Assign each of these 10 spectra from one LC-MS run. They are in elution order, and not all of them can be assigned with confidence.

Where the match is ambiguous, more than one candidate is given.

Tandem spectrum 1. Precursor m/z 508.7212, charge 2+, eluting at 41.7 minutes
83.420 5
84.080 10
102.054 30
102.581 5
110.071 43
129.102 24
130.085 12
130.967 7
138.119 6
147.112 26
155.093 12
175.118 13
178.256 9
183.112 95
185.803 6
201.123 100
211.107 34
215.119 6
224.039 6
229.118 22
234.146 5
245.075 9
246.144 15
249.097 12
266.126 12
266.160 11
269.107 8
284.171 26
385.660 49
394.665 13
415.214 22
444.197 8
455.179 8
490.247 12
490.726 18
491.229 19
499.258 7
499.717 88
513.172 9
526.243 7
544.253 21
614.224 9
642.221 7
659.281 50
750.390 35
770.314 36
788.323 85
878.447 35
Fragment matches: y1 = 147.112; y2 = 284.171; y3 = 415.214; y4 = 544.253; y5 = 659.281; y6 = 788.323; y6++ = 394.665; y7++ = 444.197; b2 = 229.118; y1-H2O = 129.102; y1-NH3 = 130.085; y2-H2O = 266.160; y4-H2O = 526.243; y6-H2O = 770.314; y6-H2O++ = 385.660; b2-H2O = 211.107; b4-H2O = 455.179; a1 = 102.054; a2 = 201.123; p-H2O++ = 499.717; int ED = 245.075; int MH = 269.107; int DEMH = 513.172; imm K-NH3 = 84.080; imm H = 110.071
First choice: EVEDEMHK
Confidence: almost certain
Mass error: -0.2 ppm; Explained intensity: 68%; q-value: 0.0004

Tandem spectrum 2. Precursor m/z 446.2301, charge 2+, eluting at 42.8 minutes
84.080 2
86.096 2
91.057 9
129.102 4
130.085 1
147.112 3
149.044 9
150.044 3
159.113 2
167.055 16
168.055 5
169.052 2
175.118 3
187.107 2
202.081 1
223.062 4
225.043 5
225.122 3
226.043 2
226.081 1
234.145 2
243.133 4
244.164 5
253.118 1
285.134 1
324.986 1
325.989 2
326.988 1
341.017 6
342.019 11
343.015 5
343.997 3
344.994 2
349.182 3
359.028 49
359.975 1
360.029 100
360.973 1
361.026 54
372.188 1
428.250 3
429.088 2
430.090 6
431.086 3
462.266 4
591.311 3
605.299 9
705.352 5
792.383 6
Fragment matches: y1 = 175.118; y3 = 349.182; y4 = 462.266; y5 = 591.311; y6 = 705.352; y7 = 792.383; b2 = 187.107; a2 = 159.113; imm L/I = 86.096
First choice: VSNEISSR
Confidence: highly likely
Mass error: -0.1 ppm; Explained intensity: 8%; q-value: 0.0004

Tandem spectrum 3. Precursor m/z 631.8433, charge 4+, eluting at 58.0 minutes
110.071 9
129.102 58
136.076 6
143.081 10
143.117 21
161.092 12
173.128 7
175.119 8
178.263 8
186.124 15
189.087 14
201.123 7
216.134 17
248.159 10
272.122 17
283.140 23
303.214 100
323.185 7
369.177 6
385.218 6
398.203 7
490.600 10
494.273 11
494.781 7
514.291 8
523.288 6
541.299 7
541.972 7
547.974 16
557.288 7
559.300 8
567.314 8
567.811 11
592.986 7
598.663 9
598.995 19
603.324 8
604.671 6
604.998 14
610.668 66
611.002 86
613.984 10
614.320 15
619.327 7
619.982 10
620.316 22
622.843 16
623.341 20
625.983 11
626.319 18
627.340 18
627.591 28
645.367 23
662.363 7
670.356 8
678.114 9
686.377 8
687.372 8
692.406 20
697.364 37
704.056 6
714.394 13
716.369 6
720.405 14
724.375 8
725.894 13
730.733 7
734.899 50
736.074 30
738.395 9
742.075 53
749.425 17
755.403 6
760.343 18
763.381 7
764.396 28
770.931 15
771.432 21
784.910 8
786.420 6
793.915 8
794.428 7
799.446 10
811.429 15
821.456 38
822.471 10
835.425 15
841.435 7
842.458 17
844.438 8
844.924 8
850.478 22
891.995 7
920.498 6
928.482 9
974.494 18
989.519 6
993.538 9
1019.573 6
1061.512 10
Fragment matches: y2 = 248.159; y3 = 385.218; y6 = 692.406; y7 = 749.425; y8 = 850.478; y9++ = 494.273; y13++ = 686.377; y14++ = 734.899; y16++ = 842.458; y17++ = 891.995; y19+++ = 662.363; y22+++ = 742.075; b4 = 398.203; b9 = 841.435; b10 = 928.482; y1-H2O = 129.102; y14-H2O++ = 725.894; y20-H2O++ = 1019.573; b3-H2O = 283.140; p-H2O++++ = 627.340; p-NH3++++ = 627.591; int AEA = 272.122; int PAEA = 369.177; int PAATTV = 541.299; imm H = 110.071
First choice: DGKPAATTVSKPAEALHTGPPIHTK
Confidence: almost certain
Mass error: -0.2 ppm; Explained intensity: 28%; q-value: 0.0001

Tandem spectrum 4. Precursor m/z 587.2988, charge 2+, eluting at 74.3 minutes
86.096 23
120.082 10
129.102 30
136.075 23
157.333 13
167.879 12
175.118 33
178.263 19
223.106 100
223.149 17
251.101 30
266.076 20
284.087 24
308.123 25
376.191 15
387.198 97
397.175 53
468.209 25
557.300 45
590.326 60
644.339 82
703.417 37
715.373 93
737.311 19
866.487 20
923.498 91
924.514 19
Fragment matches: y1 = 175.118; y5 = 590.326; y6 = 703.417; y7 = 866.487; y8 = 923.498; b2 = 251.101; b3 = 308.123; a2 = 223.106; imm L/I = 86.096; imm Y = 136.075
First choice: SYGYLTVTNR
Confidence: almost certain
Mass error: +0.4 ppm; Explained intensity: 43%; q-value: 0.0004

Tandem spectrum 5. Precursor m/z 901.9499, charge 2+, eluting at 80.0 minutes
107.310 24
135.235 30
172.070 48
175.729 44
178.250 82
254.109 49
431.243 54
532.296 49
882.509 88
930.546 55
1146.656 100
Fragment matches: y3 = 431.243; y4 = 532.296; y8 = 930.546; b2 = 172.070; b3-NH3 = 254.109
First choice: GNVEEQTDALTITHFK
Confidence: highly likely
Mass error: +0.3 ppm; Explained intensity: 41%; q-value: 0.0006

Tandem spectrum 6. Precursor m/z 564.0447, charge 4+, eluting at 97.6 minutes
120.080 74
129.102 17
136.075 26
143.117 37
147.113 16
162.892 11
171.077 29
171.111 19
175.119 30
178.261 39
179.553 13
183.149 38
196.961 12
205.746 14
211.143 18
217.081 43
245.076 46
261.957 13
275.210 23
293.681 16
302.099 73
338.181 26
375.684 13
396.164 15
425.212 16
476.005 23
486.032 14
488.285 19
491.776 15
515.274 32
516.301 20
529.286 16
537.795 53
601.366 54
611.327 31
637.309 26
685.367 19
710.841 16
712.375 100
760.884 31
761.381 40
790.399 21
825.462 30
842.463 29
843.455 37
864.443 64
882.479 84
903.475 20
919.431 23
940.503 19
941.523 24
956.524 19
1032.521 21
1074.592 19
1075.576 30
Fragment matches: y1 = 147.113; y2 = 275.210; y8 = 864.443; y10 = 1074.592; y10++ = 537.795; y11++ = 611.327; b4 = 425.212; b6 = 685.367; b8 = 903.475; b9 = 1032.521; y1-H2O = 129.102; y10-NH3++ = 529.286; int SHI = 338.181; imm F = 120.080
First choice: LSSHIFAFEFPLSSSNVDKK
Confidence: highly likely
Mass error: +0.9 ppm; Explained intensity: 25%; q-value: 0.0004

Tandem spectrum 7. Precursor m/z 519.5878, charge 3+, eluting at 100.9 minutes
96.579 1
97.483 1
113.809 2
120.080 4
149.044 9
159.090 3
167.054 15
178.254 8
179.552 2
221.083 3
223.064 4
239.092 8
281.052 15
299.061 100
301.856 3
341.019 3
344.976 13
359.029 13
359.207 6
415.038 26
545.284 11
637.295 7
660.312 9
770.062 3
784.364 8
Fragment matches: y3 = 359.207; y4 = 545.284; y5 = 660.312; b6 = 637.295; b7 = 784.364; imm F = 120.080; imm W = 159.090
First choice: DAIHEAFLDWSPR
Confidence: highly likely
Mass error: -0.2 ppm; Explained intensity: 17%; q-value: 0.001

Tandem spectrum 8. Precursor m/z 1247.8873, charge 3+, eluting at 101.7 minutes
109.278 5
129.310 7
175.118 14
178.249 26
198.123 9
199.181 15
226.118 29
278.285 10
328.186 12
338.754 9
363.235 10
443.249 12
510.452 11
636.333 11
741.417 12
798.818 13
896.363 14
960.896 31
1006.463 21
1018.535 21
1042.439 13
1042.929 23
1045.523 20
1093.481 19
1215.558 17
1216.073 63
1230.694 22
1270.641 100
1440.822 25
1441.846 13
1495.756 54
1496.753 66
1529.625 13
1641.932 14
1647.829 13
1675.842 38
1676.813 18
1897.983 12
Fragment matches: y1 = 175.118; y8 = 1045.523; y10 = 1270.641; y12 = 1495.756; b4 = 443.249; b16++ = 960.896; b17++ = 1042.439; a2 = 199.181; y12 M+1 = 1496.753
First choice: LIESIENDEHHEDEDDYYPQPQEWEAELLR
Confidence: about even

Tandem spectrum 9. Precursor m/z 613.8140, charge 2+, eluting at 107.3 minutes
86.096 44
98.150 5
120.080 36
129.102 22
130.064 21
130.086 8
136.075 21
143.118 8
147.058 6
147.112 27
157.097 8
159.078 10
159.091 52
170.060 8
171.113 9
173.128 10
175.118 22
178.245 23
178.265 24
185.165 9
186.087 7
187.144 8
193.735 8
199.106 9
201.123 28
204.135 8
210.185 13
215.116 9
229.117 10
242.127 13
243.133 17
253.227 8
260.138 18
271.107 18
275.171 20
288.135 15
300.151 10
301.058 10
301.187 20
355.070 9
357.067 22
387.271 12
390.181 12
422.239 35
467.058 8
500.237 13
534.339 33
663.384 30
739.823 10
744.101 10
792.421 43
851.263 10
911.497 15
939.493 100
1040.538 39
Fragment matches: y1 = 175.118; y3 = 387.271; y4 = 534.339; y5 = 663.384; y6 = 792.421; y7 = 939.493; y8 = 1040.538; b2 = 288.135; a2 = 260.138; imm L/I = 86.096; imm F = 120.080; imm W = 159.091
First choice: WTFEEFVLR
Confidence: almost certain
Mass error: +0.2 ppm; Explained intensity: 43%; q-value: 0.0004

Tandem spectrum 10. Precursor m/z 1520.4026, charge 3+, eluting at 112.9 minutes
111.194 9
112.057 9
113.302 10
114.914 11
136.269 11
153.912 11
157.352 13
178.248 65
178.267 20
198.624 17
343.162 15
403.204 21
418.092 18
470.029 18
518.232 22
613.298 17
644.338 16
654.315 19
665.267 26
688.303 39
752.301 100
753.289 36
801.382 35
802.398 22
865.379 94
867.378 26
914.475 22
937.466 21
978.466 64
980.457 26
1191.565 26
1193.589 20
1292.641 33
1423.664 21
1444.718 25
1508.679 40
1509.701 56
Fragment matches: y3 = 403.204; y4 = 518.232; y5 = 665.267; y6 = 752.301; y7 = 865.379; y8 = 978.466; y10 = 1191.565; y11 = 1292.641; y13 = 1508.679; b3 = 343.162; y6-CH4SO = 688.303; y7-CH4SO = 801.382; y14-H2O++ = 802.398; b8-NH3 = 937.466
First choice: LDNLQQEIDFLTALYQAELSQM[+15.9949]QTQISETNVILSM[+15.9949]DNNR
Confidence: highly likely
Mass error: +0.4 ppm; Explained intensity: 53%; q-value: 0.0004

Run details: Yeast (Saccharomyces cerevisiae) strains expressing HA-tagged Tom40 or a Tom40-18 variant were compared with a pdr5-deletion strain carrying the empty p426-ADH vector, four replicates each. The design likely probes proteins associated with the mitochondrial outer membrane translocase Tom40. The sample: organism: Saccharomyces cerevisiae. For digestion, trypsin was used. Fragmentation by HCD.